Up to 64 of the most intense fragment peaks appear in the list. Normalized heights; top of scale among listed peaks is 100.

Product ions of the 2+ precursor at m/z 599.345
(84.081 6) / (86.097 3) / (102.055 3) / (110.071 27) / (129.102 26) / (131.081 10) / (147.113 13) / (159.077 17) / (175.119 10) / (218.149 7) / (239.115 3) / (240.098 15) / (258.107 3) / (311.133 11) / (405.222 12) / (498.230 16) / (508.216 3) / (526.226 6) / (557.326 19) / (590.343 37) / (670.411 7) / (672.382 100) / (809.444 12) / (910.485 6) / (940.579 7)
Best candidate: EQAAKLPELAK
P(correct): 99%
Modifications: none
Elemental formula: C53H92N14O17
Theoretical neutral mass: 1196.6765 Da
Bond coverage: 5 of 10
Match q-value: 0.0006
Organism: Pseudomonas putida
Measured neutral mass: 1196.675 Da
Order taken from the database: E1-Q2, A3-K5, P7-L9
Assigned peaks: 147.113 = y1+ +K | 218.149 = y2+ +A | 557.326 = y5+ +PEL | 670.411 = y6+ +L | 940.579 = y9+ +AAK | 258.107 = b2+ +EQ | 129.102 = y1-H2O+ | 240.098 = b2-H2O+ | 311.133 = b3-H2O+ | 102.055 = a1+ | 590.343 = precursor-H2O++ | 84.081 = imm K-NH3 | 86.097 = imm L/I

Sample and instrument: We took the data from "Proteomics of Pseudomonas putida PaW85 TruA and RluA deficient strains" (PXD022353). Organism: Pseudomonas putida KT2440. Recorded for this sample: strain: PaW85 (KT2440 isogenic); material: whole cells; genotype: truA deletion; medium: M9 glucose + casamino acids; time: mid-log phase. Proteolysis was carried out with trypsin. Instrument | LTQ Orbitrap XL.